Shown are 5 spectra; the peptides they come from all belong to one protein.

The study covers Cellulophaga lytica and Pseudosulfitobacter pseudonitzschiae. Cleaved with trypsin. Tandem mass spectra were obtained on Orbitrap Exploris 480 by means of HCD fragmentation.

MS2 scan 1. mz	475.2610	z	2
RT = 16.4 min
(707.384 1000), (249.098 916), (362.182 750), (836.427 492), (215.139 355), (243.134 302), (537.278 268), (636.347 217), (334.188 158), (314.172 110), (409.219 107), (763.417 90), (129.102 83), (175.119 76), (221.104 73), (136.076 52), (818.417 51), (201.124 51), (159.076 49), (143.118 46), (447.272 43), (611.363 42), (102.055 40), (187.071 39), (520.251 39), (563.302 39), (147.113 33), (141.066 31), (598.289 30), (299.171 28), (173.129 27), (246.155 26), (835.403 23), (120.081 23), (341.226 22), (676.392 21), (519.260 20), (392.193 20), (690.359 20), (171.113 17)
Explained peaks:
102.06 imm. E
136.08 imm. Y
143.12 internal AV-CO
171.11 internal AV
175.12 y1
215.14 a2
243.13 b2
246.16 y2
299.17 internal AVQ
314.17 b3
392.19 y3-NH3
409.22 y3
520.25 y4-NH3
537.28 y4
636.35 y5
690.36 y6-NH3
707.38 y6
818.42 y7-H2O
836.43 y7
Proposed sequence: IEAVQYAR
Chance of being right: 0.99

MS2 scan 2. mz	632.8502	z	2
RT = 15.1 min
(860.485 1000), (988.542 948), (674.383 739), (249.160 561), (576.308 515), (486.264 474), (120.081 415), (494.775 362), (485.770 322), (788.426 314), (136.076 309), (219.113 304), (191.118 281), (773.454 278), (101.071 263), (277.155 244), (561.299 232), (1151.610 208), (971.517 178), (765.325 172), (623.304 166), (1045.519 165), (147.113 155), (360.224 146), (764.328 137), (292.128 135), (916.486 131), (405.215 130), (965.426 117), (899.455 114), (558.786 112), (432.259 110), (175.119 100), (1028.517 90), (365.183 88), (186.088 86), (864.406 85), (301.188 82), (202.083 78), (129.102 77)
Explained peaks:
101.07 imm. Q
136.08 imm. Y
175.12 y1
249.16 a2
277.16 b2
292.13 internal YQ
405.22 b3
432.26 y3
485.77 y8-H2O^2
486.26 y8-NH3^2
494.78 y8^2
561.30 y4
576.31 y9^2
674.38 y5
773.45 y6
860.49 y7
971.52 y8-NH3
988.54 y8
1151.61 y9
Proposed sequence: IYQSVIEKER
Chance of being right: 0.99

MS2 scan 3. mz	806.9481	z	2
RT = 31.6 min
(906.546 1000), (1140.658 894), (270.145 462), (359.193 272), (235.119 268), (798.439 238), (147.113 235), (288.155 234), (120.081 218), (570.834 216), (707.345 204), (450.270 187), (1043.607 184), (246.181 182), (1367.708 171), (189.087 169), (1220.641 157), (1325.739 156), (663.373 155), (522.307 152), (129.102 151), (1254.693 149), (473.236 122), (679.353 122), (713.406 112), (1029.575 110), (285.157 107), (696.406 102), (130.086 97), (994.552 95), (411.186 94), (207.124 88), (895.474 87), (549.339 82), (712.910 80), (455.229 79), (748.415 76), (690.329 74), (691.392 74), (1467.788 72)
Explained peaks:
120.08 imm. F
129.10 y1-H2O
130.09 y1-NH3
147.11 y1
189.09 b2
207.12 internal PH-CO
235.12 internal PH
246.18 y2
270.15 b3-H2O
285.16 internal VAN
288.16 b3
359.19 b4
450.27 y4
455.23 b5-H2O
473.24 b5
522.31 y9^2
549.34 y5
570.83 y10^2
663.37 y12^2
679.35 a7
691.39 internal PHPLFV
696.41 y6
707.35 b7
712.91 y13^2
713.41 y13^2 13C
798.44 parent-NH3^2
906.55 y8
1043.61 y9
1140.66 y10
1220.64 b12
1254.69 y11
1325.74 y12
1367.71 b13
Proposed sequence: STVANPHPLFVGFVK
Chance of being right: 0.99

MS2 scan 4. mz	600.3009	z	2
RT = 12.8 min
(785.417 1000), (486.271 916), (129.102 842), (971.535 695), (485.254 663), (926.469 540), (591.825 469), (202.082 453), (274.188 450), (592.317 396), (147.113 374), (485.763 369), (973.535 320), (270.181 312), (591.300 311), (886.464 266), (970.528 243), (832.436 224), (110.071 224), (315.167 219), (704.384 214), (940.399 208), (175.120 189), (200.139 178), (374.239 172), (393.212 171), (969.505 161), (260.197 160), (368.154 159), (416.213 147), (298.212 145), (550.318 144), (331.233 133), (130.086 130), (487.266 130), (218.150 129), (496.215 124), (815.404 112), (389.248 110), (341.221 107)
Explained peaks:
110.07 imm. H
129.10 y1-H2O
130.09 y1-NH3
147.11 y1
260.20 y2
368.15 b3
485.25 y8^2
496.22 b4
591.30 y5
704.38 y6
815.40 y7-NH3
832.44 y7
940.40 b8
969.51 y8
Proposed sequence: TEHQISDEIK
Chance of being right: 0.99

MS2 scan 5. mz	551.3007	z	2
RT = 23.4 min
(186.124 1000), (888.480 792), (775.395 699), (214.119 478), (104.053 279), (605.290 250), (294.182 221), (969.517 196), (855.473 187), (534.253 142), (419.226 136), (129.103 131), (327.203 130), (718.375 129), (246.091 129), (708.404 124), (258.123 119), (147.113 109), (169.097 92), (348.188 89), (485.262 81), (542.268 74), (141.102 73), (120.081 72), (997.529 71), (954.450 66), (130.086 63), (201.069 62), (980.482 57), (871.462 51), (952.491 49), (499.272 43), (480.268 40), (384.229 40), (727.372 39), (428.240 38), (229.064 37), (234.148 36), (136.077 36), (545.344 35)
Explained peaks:
129.10 y1-H2O
130.09 y1-NH3
147.11 y1
186.12 a2
214.12 b2
234.15 y2
327.20 b3
348.19 y3
419.23 y4
534.25 y5
605.29 y6
718.38 y7
775.40 y8
888.48 y9
Proposed sequence: NVLGLADANSK
Chance of being right: 0.99

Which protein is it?
CTP synthase (pyrG, F0RH17, Cellulophaga lytica).

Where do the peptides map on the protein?
IYQSVIEKER (96-105), TEHQISDEIK (215-224), IEAVQYAR (367-374), NVLGLADANSK (397-407), STVANPHPLFVGFVK (518-532).

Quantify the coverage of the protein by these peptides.
54 of its 540 residues (10%).